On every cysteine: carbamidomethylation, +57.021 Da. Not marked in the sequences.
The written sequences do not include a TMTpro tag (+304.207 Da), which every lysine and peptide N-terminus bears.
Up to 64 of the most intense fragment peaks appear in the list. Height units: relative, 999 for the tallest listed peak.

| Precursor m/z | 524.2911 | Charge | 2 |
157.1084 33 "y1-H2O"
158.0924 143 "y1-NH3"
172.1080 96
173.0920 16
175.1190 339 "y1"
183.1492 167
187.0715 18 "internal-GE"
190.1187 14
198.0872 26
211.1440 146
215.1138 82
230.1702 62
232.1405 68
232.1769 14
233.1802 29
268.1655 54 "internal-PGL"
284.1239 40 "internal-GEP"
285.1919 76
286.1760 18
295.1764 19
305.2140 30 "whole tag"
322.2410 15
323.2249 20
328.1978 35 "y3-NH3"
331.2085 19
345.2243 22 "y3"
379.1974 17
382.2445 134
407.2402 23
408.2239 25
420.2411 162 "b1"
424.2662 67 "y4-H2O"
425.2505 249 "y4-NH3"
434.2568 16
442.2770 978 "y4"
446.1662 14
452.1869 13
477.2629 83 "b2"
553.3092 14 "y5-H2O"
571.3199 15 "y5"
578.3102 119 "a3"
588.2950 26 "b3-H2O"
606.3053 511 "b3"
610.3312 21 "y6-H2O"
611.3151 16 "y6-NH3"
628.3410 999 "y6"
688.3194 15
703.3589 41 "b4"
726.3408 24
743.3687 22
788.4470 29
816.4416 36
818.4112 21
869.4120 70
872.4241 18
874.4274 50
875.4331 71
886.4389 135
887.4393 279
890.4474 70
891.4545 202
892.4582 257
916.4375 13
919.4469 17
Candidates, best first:
1) DGEPGLR	65%
2) DGEPLGR	30%
Precursor neutral mass: 1046.568 Da

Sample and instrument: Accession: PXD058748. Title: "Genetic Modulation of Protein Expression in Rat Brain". This one is from Rattus norvegicus. Experimental condition: material: whole brain. The sample was digested using trypsin. Fragmentation by HCD; spectra measured on Orbitrap Fusion.